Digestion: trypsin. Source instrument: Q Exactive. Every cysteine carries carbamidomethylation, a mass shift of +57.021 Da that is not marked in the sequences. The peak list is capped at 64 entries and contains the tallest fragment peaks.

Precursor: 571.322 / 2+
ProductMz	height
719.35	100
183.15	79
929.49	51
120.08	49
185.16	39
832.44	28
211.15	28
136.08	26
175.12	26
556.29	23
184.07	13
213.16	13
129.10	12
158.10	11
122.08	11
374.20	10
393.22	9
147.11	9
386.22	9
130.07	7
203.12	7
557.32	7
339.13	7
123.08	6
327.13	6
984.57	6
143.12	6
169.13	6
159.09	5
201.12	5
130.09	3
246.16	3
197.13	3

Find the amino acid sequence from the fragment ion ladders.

A neutral mass of 1140.629 Da follows from the precursor at m/z 571.322 with charge 2+.

Starting from water plus a proton (19.018), the y series reads from the C-terminus:
y1 175.12: +156.10 = R
y2 246.16: +71.04 = A
y3 393.22: +147.06 = F
y4 556.29: +163.07 = Y
y5 719.35: +163.06 = Y
y6 832.44: +113.09 = L/I
y7 929.49: +97.05 = P
How far from the last y ion to MH+? 212.15 = tentatively L/I + V, order unknown

The steps fix [212.15 Da]PLYYFAR, where a mass stands for residues that they leave open. L is written for L/I.

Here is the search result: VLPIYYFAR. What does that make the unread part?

- VL: calculated 212.152, observed 212.15
Its calculated mass is 1140.633 Da, and the precursor gives 1140.629.

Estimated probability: 99%
Matched peaks: 120.08 F immonium | 136.08 Y immonium | 175.12 y1 | 183.15 int LP-CO | 185.16 a2 | 211.15 int LP | 213.16 b2 | 246.16 y2 | 327.13 int YY | 374.20 int PIY | 393.22 y3 | 556.29 y4 | 719.35 y5 | 832.44 y6 | 929.49 y7